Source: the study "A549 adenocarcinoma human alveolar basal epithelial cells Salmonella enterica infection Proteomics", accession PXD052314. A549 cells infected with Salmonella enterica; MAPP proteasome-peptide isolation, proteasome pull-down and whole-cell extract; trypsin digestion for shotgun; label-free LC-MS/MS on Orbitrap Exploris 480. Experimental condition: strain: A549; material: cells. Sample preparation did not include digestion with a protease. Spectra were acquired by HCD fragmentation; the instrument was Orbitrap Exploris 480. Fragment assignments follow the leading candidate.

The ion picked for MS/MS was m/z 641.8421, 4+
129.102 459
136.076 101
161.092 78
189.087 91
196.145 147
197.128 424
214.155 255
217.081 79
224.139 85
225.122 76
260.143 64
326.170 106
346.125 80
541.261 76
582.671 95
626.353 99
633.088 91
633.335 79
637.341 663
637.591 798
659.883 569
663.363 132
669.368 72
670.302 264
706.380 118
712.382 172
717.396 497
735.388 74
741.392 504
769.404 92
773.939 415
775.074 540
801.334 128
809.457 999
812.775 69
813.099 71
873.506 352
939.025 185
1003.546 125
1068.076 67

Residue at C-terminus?
Leucine or isoleucine, i.e. L/I.

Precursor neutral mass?
By the relation M = (m/z − 1.00728) × 4, M is 2563.339 Da.

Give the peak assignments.
659.883 y11²⁺, 717.396 y12²⁺ +D, 773.939 y13²⁺ +I, 809.457 y14²⁺ +A, 873.506 y15²⁺ +K, 582.671 y15³⁺, 939.025 y16²⁺ +M, 626.353 y16³⁺, 1003.546 y17²⁺ +E, 669.368 y17³⁺, 1068.076 y18²⁺ +E, 712.382 y18³⁺, 741.392 y19³⁺ +S, 775.074 y20³⁺ +T, 812.775 y21³⁺ +L, 224.139 b2-H2O, 225.122 b2-NH3, 326.170 b3-NH3, 541.261 b5-H2O, 670.302 b6-H2O, 214.155 a2, 637.341 p-H2O⁴⁺, 637.591 p-NH3⁴⁺, 161.092 internal-TS-CO, 189.087 internal-TS, 217.081 internal-SE, 260.143 internal-MK, 346.125 internal-SEE, 136.076 Y immonium

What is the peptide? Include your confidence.
#1 QLTSEEMKAIDGLNRNVRYLTL: confident, 99%

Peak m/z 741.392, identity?
It is y19³⁺ at m/z 741.392: the last 19 residues (SEEMKAIDGLNRNVRYLTL), charge 3+.

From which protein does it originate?
Aldo-keto reductase family 1 member C1 (AKR1C1, Q04828, Homo sapiens), residues 287 to 308 (not unique: other genes encoding it, 1).

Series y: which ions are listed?
y11, y12, y13, y14, y15, y16, y17, y18, y19, y20 and y21.